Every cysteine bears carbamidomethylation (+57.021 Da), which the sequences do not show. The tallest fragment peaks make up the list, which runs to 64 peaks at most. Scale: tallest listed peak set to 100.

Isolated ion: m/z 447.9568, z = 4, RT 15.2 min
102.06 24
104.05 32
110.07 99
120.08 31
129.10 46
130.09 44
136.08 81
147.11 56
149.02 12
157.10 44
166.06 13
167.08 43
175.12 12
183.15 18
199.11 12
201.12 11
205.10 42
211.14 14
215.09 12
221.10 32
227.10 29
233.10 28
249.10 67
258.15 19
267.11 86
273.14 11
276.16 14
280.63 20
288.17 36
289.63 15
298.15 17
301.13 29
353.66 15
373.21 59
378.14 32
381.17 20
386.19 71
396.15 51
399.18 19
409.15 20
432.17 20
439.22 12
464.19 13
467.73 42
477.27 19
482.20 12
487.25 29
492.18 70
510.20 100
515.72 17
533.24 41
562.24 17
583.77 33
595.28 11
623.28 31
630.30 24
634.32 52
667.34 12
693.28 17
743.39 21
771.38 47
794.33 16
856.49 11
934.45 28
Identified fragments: 147.11 = y1+ +K, 276.16 = y2+ +E, 373.21 = y3+ +P, 487.25 = y4+ +N, 634.32 = y5+ +F, 771.38 = y6+ +H, 386.19 = y6++, 934.45 = y7+ +Y, 467.73 = y7++, 533.24 = y8++ +M, 583.77 = y9++ +T, 267.11 = b2+ +EH, 396.15 = b3+ +E, 510.20 = b4+ +N, 623.28 = b5+ +I, 129.10 = y1-H2O+, 130.09 = y1-NH3+, 258.15 = y2-H2O+, 249.10 = b2-H2O+, 378.14 = b3-H2O+, 492.18 = b4-H2O+, 353.66 = b6-H2O++, 102.06 = a1+, 595.28 = a5+, 199.11 = int PE-CO, 205.10 = int TM-CO, 215.09 = int TM-H2O, 227.10 = int PE, 233.10 = int TM, 273.14 = int YH-CO, 301.13 = int YH, 399.18 = int HFN, 432.17 = int MYH, 562.24 = int YHFN, 104.05 = imm(M), 110.07 = imm(H), 120.08 = imm(F), 136.08 = imm(Y)
Putative peptide: EHENITMYHFNPEK
P(correct): 99%
Precursor error: +2.4 ppm
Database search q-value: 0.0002
Source protein: Uncharacterized protein (PF3D7_0608600, C6KST4)
Protein positions: 231-244
Measured neutral mass: 1787.798 Da
Order taken from the database: E1-H2

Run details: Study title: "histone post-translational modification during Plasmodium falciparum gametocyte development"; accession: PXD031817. Organism of origin: Plasmodium falciparum 3D7. Recorded for this sample: strain: 3D7; material: gametocytes; extract: acid-extracted histones, in-gel digest. For digestion, trypsin was used. Measured on Q Exactive Plus.